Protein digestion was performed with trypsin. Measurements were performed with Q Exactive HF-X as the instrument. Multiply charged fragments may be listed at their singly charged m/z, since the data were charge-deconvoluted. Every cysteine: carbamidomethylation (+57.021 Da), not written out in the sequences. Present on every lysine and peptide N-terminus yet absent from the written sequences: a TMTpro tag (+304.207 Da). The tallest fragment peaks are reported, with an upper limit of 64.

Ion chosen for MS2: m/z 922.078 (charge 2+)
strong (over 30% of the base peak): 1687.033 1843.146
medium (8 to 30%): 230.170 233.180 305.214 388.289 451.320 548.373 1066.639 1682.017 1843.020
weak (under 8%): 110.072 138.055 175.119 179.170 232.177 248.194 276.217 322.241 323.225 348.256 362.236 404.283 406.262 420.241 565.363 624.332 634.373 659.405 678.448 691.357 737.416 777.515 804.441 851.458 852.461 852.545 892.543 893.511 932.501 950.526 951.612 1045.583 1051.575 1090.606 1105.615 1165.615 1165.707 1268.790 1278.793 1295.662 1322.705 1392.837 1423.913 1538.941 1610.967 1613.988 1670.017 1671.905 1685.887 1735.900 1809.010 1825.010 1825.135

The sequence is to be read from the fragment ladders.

Precursor m/z 922.078 at 2+ works out to 1842.141 Da neutral mass.

With water plus a proton (19.018) as the starting point, the y ladder from the C-terminus reads:
y1 451.320: +432.302 = K(+304.21)
y2 565.363: +114.043 = N
y3 678.448: +113.085 = L/I
y4 777.515: +99.067 = V
y5 892.543: +115.028 = D
y7 1423.913: +531.370 = tentatively K(+304.21) + V, order unknown
Interval from the last y ion to the full peptide (MH+): 419.24 = D with the terminal +304.21

b ions read from the N-terminal end; the starting point is a proton (1.007):
b1 420.241: +419.234 = D with the terminal +304.21
b2 852.545: +432.304 = K(+304.21)
b3 951.612: +99.067 = V
b4 1066.639: +115.027 = D
b5 1165.707: +99.068 = V
b6 1278.793: +113.086 = L/I
b7 1392.837: +114.044 = N
Step from the last b ion to MH+ less water: 432.30 = K(+304.21)

The spectrum is assigned to DKVDVLNK, calculated mass 1842.140 Da. These steps cannot tell L from I.

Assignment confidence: almost certain, 99%
Fragment ions: {"305.214": "tag ion", "420.241": "b(1)", "451.320": "y(1)", "565.363": "y(2)", "678.448": "y(3)", "777.515": "y(4)", "852.545": "b(2)", "892.543": "y(5)", "951.612": "b(3)", "1066.639": "b(4)", "1165.707": "b(5)", "1278.793": "b(6)", "1392.837": "b(7)", "1423.913": "y(7)", "1843.146": "parent"}